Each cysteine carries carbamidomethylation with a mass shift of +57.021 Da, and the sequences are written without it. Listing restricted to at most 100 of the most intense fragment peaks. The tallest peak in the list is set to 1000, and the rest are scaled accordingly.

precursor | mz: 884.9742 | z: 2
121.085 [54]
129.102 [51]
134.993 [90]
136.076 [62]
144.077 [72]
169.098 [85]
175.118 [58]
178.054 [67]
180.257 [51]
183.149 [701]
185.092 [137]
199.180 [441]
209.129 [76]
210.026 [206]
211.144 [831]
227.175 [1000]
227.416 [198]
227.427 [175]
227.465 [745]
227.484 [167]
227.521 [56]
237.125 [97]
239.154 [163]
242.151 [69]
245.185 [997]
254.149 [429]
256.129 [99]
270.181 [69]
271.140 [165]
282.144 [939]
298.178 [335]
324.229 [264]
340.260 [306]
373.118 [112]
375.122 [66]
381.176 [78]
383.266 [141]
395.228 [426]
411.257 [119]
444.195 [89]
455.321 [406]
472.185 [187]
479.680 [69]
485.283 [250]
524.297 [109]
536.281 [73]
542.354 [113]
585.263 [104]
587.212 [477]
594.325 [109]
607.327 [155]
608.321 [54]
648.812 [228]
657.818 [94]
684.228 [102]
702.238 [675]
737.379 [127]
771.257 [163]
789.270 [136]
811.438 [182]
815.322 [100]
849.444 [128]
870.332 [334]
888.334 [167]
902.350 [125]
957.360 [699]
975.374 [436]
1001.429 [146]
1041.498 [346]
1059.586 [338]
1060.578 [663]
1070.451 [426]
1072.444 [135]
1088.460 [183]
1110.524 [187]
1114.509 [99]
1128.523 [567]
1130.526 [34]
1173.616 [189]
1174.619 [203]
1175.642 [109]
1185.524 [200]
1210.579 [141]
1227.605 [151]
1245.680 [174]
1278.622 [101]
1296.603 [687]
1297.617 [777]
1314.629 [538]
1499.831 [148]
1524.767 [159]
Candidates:
- LILPDCVDDSVSPIIL (99%)
Mods: only the fixed ones | Molecular formula: C79H133N17O26S | Calculated monoisotopic mass: 1767.9328 Da | Share of listed intensity explained: 40% | Bond coverage: 8 of 15 | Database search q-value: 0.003 | Measured neutral mass: 1767.934 Da | Stretches of unproven order: P4-V7, P13-I14
Explained peaks: 227.18 b2, 245.19 y2, 1297.62 b12-H2O M+1, 1296.60 b12-H2O, 702.24 internal PDCVDD, 1128.52 b10, 1314.63 b12, 587.21 internal PDCVD, 199.18 a2, 455.32 y4, 1041.50 b9, 298.18 internal SPI, 340.26 b3, 324.23 internal ILP, 472.19 internal PDCV, 1110.52 b10-H2O, 811.44 b7, 1524.77 b14, 1227.61 b11, 411.26 internal SPII, 542.35 y5, 373.12 internal PDC

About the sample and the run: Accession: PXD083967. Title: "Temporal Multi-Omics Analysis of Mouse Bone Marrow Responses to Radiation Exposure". Species: Mus musculus. Sample details: strain: C57BL/6; material: bone marrow; method: proteomics LC-MS/MS, Orbitrap Exploris 240. The protease here was trypsin.